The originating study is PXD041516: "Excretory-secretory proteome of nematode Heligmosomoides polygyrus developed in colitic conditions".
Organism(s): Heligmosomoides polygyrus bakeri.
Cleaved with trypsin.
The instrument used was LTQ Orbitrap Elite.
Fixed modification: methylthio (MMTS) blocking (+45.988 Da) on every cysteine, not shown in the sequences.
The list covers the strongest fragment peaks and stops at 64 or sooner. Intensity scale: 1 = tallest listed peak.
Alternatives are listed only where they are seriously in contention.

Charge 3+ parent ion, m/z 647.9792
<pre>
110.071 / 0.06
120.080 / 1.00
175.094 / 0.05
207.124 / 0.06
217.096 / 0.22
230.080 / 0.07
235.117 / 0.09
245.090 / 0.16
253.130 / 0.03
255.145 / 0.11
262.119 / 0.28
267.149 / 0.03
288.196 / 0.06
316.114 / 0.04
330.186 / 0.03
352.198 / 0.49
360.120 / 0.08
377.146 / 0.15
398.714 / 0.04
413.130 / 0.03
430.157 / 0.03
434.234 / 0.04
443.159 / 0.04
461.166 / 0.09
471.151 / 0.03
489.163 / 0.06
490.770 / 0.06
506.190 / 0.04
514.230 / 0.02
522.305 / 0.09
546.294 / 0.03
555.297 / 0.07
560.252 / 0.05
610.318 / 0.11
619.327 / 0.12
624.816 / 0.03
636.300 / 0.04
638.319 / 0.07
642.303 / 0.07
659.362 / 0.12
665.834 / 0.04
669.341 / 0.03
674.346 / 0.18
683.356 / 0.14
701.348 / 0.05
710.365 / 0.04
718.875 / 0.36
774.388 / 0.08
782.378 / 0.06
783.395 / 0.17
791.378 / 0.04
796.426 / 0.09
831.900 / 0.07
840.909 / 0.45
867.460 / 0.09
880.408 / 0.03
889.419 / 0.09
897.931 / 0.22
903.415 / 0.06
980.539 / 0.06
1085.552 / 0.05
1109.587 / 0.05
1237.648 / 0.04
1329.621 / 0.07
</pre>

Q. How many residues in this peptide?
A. Peptide length = 17 residues.

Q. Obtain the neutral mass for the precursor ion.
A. In daltons, 1940.916, from (m/z − 1.00728) × 3.

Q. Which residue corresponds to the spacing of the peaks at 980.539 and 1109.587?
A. The interval measures 129.048 and matches glutamine (Q) with deamidation, residue mass 129.043.

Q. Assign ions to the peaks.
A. 255.145: y2, 352.198: y3, 522.305: y5, 659.362: y6, 330.186: y6++, 796.426: y7, 398.714: y7++, 867.460: y8, 434.234: y8++, 980.539: y9, 1109.587: y10, 555.297: y10++, 1237.648: y11, 619.327: y11++, 683.356: y12++, 718.875: y13++, 783.395: y14++, 840.909: y15++, 897.931: y16++, 262.119: b2, 377.146: b3, 506.190: b4, 710.365: y13-NH3++, 774.388: y14-H2O++, 831.900: y15-H2O++, 889.419: y16-NH3++, 245.090: b2-NH3, 360.120: b3-NH3, 489.163: b4-NH3, 642.303: precursor-NH3+++, 207.124: PH-CO internal, 235.117: PH internal, 316.114: DEA internal, 430.157: NDEA internal, 110.071: H immonium, 120.080: F immonium

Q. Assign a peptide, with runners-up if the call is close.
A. FNDEAQQQ[+0.9840]LAHHGLPHV, confident, 98%

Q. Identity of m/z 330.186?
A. m/z 330.186 = y6++; the last 6 residues (HGLPHV), charge 2+.

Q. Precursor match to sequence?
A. Taking 647.9783 as the calculated m/z, the error equals +1.5 ppm.

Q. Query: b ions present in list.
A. b2, b3 and b4.

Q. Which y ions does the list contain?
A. y2, y3, y5, y6, y7, y8, y9, y10, y11, y12, y13, y14, y15 and y16.